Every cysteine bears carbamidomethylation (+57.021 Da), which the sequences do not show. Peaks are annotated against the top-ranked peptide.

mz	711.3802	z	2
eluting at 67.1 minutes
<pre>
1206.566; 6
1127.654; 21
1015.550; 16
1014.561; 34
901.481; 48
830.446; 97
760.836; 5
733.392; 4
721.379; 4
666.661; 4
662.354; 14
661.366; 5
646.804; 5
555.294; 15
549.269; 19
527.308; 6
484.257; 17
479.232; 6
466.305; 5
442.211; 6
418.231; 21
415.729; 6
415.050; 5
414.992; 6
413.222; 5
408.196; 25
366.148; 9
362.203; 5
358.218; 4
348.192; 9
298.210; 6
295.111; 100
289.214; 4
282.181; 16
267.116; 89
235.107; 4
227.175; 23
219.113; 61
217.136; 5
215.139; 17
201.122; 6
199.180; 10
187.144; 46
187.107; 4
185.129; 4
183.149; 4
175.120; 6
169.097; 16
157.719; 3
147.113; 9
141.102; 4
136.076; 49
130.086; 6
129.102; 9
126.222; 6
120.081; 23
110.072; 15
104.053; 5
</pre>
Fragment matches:
147.113: y_1
418.231: y_4
549.269: y_5
662.354: y_6
733.392: y_7
830.446: y_8
415.729: y_8++
901.481: y_9
1014.561: y_10
1127.654: y_11
295.111: b_2
408.196: b_3
129.102: y_1-H2O
130.086: y_1-NH3
267.116: a_2
141.102: internal AP-CO
169.097: internal AP
185.129: internal LA
199.180: internal IL-CO
227.175: internal IL
282.181: internal LAP
298.210: internal ILA
358.218: internal MIL
413.222: internal PAIM
484.257: internal PAIMA
555.294: internal PAIMAA
104.053: immonium M
136.076: immonium Y
Proposed peptides:
1. YMILAPAIMAAEK (prob. 99%)
Mods: none
Formula: C65H108N14O17S2
Monoisotopic mass: 1420.7458 Da
Precursor error: +0.0 ppm
Share of listed intensity explained: 69%
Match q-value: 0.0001
Protein's organism: Drosophila melanogaster
Order taken from the database: Y1-M2, A10-E12

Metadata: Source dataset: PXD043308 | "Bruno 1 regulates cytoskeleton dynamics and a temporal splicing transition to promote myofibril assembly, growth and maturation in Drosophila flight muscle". Organism(s): Drosophila melanogaster. Recorded for this sample: material: flight muscle. Digestion: trypsin. The measurements used Q Exactive HF as the mass spectrometer and HCD for fragmentation.